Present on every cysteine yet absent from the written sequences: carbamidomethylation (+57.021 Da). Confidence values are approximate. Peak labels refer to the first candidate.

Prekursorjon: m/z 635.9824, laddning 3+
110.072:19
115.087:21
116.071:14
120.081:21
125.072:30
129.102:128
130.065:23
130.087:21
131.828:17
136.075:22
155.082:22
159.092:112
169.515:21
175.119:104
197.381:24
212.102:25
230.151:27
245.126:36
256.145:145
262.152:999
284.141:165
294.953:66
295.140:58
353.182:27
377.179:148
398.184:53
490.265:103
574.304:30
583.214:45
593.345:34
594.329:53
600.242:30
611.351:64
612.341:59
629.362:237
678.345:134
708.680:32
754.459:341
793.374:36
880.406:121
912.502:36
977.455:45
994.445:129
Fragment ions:
y(2)	262.152
b(6)	629.362
int(PW)	284.141
y(3)	377.179
int(PW-28)	256.145
y(6)	678.345
y(9)	994.445
y(8)	880.406
imm. W	159.092
y(1)	175.119
y(4)	490.265
b(6)-18	611.351
b(6)-17	612.341
int(PWN)	398.184
b(8)	912.502
y(2)-17	245.126
y(7)	793.374
int(PWNSD)	600.242
b(2)	230.151
Rank 1: KTGTLQPWNSDSTLN[Deamidated]SR
Assignment confidence: secure
Runners-up: -
Chemical formula: C80H128N24O30
Error: +1.3 ppm
Matched intensity: 71%
Bonds covered: 10 of 16
Species: Homo sapiens
Measured neutral mass: 1904.925 Da
Residues whose order the peaks leave open: K1-T2, G3-Q6, P7-W8, S12-T13

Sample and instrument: organism=Homo sapiens. Proteolytic enzyme: trypsin. Frag. method: HCD.